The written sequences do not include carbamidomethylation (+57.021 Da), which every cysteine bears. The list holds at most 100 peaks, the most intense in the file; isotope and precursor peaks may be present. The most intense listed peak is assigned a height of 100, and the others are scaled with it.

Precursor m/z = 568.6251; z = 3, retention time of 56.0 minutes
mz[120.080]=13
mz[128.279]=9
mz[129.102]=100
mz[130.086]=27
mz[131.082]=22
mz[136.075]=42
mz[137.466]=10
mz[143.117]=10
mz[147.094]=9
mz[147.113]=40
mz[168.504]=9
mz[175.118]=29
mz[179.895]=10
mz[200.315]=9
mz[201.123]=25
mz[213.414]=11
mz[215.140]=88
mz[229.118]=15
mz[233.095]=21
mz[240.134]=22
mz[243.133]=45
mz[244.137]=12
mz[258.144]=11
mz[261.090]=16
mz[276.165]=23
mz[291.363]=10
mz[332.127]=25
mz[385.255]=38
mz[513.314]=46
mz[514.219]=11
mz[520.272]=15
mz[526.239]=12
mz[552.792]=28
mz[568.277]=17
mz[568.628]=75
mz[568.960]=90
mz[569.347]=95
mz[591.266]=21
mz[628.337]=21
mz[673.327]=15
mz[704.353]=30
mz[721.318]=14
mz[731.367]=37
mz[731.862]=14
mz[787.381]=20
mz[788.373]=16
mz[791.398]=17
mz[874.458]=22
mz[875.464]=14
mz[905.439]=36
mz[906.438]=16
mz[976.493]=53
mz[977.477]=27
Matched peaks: 136.075 imm Y | 175.118 y1 | 201.123 EV-CO internal | 215.140 a2 | 229.118 EV internal | 240.134 EK-H2O internal | 243.133 b2 | 244.137 b2 13C | 258.144 EK internal | 385.255 y3 | 513.314 y4 | 552.792 y9++ | 568.628 precursor+++ | 568.960 precursor+++ 13C | 628.337 y5 | 673.327 y11-NH3++ | 731.367 y12++ | 787.381 y13-NH3++ | 791.398 y6 | 905.439 y7 | 906.438 y7 13C
Call: LEVEEKANYDQPLR
How sure: 99%
Next best: n/a
Modified residues: none; Theoretical neutral mass: 1702.8526 Da; Matched intensity: 50%; Bond coverage: 8 of 13; Protein: Methylase with RNA interaction domain (BATR1942_08940, A0ABM5LXW3); Residues: 242-255; Order not fixed by the main ion series: L1-E2, V3-E5, K6-A7, P12-L13

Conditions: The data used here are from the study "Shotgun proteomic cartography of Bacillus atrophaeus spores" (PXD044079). Sample organism: Bacillus atrophaeus ATCC 9372. Recorded for this sample: strain: ATCC 9372; material: spores; extract: SDS-PAGE single band, trypsin digest. Cleavage enzyme: trypsin. The experiment used Q Exactive HF as its mass spectrometer.